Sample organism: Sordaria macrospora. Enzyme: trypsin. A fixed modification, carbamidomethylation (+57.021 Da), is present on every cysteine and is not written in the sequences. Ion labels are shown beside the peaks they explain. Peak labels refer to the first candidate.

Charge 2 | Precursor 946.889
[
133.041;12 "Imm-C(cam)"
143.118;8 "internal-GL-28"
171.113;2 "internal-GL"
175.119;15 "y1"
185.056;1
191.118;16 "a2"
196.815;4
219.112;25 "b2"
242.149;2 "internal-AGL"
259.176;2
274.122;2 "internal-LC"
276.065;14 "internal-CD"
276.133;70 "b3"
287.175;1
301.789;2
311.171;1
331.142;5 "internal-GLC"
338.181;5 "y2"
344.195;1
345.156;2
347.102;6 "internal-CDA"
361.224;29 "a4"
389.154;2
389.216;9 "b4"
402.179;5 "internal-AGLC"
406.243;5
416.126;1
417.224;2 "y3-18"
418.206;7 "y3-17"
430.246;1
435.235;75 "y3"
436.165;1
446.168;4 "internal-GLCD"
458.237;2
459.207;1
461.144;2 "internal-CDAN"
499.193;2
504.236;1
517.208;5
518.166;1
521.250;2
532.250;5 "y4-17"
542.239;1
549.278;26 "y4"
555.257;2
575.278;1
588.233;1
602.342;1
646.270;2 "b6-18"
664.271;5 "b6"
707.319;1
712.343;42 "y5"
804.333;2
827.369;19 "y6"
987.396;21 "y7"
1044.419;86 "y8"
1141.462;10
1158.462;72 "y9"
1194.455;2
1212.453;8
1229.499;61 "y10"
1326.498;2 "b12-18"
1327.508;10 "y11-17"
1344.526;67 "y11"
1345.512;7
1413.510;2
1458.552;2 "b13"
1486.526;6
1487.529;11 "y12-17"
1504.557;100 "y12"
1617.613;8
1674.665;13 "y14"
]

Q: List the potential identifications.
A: FAGLCDANGCDYNPYR (firm)

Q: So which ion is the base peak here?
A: Assignment for m/z 1504.557: y12, i.e. the last 12 residues (CDANGCDYNPYR), charge 1+.

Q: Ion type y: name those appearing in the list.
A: y1, y2, y3, y4, y5, y6, y7, y8, y9, y10, y11, y12 and y14.